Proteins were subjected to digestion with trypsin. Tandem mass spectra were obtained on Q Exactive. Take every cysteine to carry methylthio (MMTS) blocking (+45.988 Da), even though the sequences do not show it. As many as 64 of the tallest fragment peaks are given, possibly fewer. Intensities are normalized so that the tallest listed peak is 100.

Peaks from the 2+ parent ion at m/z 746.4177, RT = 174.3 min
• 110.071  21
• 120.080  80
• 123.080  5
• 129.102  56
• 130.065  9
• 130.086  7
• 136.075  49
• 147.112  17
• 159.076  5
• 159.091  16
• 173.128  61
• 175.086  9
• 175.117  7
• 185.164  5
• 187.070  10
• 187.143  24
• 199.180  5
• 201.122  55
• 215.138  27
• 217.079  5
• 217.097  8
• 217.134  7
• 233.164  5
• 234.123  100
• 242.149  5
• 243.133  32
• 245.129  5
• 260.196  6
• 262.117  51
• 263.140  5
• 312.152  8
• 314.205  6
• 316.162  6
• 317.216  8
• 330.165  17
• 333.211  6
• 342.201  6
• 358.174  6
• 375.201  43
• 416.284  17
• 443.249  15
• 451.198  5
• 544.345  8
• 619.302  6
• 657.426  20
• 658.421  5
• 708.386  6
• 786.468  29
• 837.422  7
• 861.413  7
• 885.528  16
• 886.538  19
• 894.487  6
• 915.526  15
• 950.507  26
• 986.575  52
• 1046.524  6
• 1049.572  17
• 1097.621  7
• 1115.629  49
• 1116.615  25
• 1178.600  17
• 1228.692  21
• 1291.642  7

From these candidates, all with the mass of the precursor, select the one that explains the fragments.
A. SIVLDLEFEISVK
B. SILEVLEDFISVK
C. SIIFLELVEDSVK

Option B. Ion matches (b and y): 4 for A, 10 for B and 4 for C.

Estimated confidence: very strong
Peak labels: 120.080 is immonium F, 129.102 is y1-H2O, 130.086 is y1-NH3, 147.112 is y1, 173.128 is a2, 201.122 is b2, 314.205 is b3, 333.211 is y3, 342.201 is internal LEV, 443.249 is b4, 708.386 is y6, 837.422 is y7, 950.507 is y8, 1046.524 is b9, 1049.572 is y9, 1178.600 is y10